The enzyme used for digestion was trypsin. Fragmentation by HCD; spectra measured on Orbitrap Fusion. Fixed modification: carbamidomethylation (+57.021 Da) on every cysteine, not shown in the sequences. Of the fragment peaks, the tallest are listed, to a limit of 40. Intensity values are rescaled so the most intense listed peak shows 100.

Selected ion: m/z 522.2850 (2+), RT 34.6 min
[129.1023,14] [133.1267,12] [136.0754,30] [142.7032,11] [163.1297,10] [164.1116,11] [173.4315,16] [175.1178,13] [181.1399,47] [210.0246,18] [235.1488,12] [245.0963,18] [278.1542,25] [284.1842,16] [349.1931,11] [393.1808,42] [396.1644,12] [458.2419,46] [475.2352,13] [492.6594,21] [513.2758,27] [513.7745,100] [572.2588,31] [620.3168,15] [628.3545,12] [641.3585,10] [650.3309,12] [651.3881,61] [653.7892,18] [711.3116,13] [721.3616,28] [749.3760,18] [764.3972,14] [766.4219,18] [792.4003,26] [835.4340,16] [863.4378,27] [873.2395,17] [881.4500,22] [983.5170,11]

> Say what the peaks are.
prec-NH3²⁺ at 513.77, y(7) at 651.39, y(1) at 181.14, b(3) at 393.18, b(7) at 721.36, prec-H2O²⁺ at 513.28, b(9) at 863.44, b(8) at 792.40, b(2) at 278.15, y(9) at 881.45, y(8) at 766.42, b(6) at 650.33, y(2)-NH3 at 235.15, y(1)-NH3 at 164.11, y(1)-H2O at 163.13

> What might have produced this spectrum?
R(+6.02)DDGLSAAAR(+6.02), very strong

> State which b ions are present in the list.
b2, b3, b6, b7, b8 and b9.